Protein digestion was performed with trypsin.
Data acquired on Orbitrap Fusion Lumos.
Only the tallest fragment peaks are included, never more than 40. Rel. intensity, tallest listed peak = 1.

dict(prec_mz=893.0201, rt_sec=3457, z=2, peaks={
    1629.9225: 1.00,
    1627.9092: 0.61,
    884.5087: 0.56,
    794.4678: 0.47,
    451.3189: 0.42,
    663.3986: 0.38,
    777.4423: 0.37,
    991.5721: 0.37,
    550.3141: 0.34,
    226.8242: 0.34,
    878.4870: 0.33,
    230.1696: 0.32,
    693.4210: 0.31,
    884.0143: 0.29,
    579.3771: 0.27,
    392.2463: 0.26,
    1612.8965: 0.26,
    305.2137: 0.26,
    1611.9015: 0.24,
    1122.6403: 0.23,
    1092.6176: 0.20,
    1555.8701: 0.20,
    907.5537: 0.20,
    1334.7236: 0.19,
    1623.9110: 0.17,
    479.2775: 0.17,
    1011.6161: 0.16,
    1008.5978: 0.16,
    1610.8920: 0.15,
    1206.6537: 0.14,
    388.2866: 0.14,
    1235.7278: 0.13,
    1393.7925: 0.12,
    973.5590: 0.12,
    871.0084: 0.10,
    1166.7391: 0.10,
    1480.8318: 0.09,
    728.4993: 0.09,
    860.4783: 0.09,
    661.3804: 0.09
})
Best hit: [+304.2071]-SSALNTLTNQK[+304.2071] (confidence 99%)
Chemical formula: C64[13C]14H135N17[15N]4O25
Calculated monoisotopic mass: 1784.0289 Da
Error: -1.8 ppm
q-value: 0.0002
Observed mass: 1784.026 Da
Order not fixed by the main ion series: none
Peak assignments: cleaved tag at 305.2137; b1+ at 392.2463; y1+ at 451.3189; b2+ at 479.2775; b3+ at 550.3141; y2+ at 579.3771; b4+ at 663.3986; y3+ at 693.4210; b5+ at 777.4423; y4+ at 794.4678; b6-H2O+ at 860.4783; b6+ at 878.4870; p-H2O++ at 884.0143; p-NH3++ at 884.5087; y5+ at 907.5537; b7-H2O+ at 973.5590; b7+ at 991.5721; y6+ at 1008.5978; b8+ at 1092.6176; y7+ at 1122.6403; b9+ at 1206.6537; y8+ at 1235.7278; b10+ at 1334.7236; y10+ at 1393.7925